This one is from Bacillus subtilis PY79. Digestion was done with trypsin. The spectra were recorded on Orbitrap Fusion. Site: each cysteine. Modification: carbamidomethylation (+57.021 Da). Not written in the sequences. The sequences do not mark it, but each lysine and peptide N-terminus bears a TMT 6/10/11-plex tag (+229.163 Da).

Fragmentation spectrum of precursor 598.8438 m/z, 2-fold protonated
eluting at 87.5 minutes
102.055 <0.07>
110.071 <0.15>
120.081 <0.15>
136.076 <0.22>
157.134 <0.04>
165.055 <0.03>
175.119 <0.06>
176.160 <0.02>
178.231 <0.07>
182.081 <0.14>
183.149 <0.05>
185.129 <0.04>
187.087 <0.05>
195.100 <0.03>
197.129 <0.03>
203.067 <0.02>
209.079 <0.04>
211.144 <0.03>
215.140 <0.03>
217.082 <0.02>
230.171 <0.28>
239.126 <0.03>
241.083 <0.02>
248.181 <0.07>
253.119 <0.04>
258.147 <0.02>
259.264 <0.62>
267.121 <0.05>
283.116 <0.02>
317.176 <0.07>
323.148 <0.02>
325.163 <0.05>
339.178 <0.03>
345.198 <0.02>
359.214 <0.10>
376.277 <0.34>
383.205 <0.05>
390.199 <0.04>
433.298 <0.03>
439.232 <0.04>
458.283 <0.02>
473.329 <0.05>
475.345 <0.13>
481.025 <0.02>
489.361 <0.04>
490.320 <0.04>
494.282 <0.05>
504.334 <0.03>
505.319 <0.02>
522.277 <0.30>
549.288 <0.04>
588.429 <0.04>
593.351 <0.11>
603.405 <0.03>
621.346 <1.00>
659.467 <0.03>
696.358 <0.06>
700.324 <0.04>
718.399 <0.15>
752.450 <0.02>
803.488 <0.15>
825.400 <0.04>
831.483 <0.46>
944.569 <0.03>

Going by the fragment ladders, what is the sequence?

Neutral mass 1195.673 Da (precursor m/z 598.8438, 2+).

Here is the b series, read from the N-terminus and starting from a proton (1.007):
b1 359.214: +358.207 = E with the terminal +229.16
b2 522.277: +163.063 = Y
b3 621.346: +99.069 = V
b4 718.399: +97.053 = P
b5 831.483: +113.084 = L/I
b6 944.569: +113.086 = L/I
Going from the last b ion to the whole peptide (MH+ minus water): 234.10 = a gap that could be A + Y, or F + S, or H + P

Result: EYVPLL{234.10}, incomplete where a mass is shown. Read L as L or I.

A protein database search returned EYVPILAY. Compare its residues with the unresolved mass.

Gap 234.10 -> AY (234.100)
Its calculated mass is 1195.669 Da, and the precursor gives 1195.673.

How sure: very high, 99%
Marked peaks:
- b3, 621.346
- b5, 831.483
- b2, 522.277
- tag ion, 230.171
- imm. Y, 136.076
- b4, 718.399
- a5, 803.488
- y1, 182.081
- a3, 593.351
- b1, 359.214
- imm. E, 102.055
- a2, 494.282
- PI-CO internal, 183.149
- LA-CO internal, 157.134
- y2, 253.119
- LA internal, 185.129
- PI internal, 211.144
- b6, 944.569
- VP internal, 197.129